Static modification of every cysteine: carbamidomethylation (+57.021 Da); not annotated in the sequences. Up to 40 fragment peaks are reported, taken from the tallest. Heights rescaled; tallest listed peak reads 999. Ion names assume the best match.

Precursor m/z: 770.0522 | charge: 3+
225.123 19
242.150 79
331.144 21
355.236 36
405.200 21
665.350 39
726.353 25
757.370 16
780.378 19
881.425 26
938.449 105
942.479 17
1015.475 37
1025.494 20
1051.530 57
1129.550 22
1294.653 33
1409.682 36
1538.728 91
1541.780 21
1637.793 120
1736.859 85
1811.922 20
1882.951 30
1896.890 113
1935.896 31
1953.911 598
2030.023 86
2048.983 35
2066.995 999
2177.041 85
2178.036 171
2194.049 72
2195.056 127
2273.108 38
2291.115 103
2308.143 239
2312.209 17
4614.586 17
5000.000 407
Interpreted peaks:
405.200 → y3 +EEK
665.350 → y5 +FL
780.378 → y6 +D
881.425 → y7 +T
938.449 → y8 +G
1051.530 → y9 +I
1294.653 → y11 +DK
1409.682 → y12 +D
1538.728 → y13 +E
1637.793 → y14 +V
1736.859 → y15 +V
1896.890 → y16 +C
1953.911 → y17 +G
2066.995 → y18 +I
2195.056 → y19 +Q
242.150 → b2 +LQ
355.236 → b3 +I
1935.896 → y17-H2O
2048.983 → y18-H2O
1025.494 → y18-NH3^2
2177.041 → y19-H2O
2178.036 → y19-NH3
225.123 → b2-NH3
2308.143 → p
331.144 → internal-IGC
Proposed sequence: LQIGCVVEDDKIGTDFLEEK [0.99]
Chemical formula: C100H162N24O36S; Calculated monoisotopic mass: 2307.1304 Da; Precursor error: +1.9 ppm; Explained intensity: 78%; Bond coverage: 15 of 19; Precursor neutral mass: 2307.135 Da

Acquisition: Species of origin: Adineta vaga. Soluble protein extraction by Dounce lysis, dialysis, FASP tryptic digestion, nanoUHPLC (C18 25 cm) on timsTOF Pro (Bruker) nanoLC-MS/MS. Conditions of this sample: material: whole animal soluble protein extract. Proteolytic enzyme: trypsin. These spectra were measured on timsTOF Pro.